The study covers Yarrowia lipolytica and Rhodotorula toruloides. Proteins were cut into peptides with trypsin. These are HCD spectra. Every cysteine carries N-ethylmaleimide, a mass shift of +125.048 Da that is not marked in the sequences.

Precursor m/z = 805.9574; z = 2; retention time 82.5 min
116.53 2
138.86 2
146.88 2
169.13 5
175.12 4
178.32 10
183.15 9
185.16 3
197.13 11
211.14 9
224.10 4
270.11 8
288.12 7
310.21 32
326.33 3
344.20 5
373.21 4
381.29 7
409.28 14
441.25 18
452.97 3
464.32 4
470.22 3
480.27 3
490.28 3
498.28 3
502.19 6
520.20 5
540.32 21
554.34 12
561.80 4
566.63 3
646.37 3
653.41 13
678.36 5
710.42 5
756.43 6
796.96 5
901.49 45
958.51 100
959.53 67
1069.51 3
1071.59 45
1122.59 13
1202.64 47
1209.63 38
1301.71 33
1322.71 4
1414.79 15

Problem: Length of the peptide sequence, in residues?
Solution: Residues: 16.

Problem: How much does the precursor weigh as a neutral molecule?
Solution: The neutral mass is 1609.900 Da, from (m/z − 1.00728) × 2.

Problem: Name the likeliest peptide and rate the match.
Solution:
#1 VPIVMIGPGTGVAPFR (confident)

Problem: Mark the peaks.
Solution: 175.12 = y1+ | 490.28 = y4+ | 646.37 = y6+ | 901.49 = y9+ | 958.51 = y10+ | 1071.59 = y11+ | 1202.64 = y12+ | 1301.71 = y13+ | 1414.79 = y14+ | 756.43 = y15++ | 197.13 = b2+ | 310.21 = b3+ | 409.28 = b4+ | 540.32 = b5+ | 653.41 = b6+ | 710.42 = b7+ | 169.13 = a2+ | 381.29 = a4+ | 796.96 = precursor-H2O++ | 183.15 = internal-PI-CO | 211.14 = internal-PI | 344.20 = internal-IVM | 441.25 = internal-PIVM | 554.34 = internal-PIVMI

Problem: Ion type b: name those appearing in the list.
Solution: b2, b3, b4, b5, b6 and b7.

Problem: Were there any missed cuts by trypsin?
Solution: None were missed.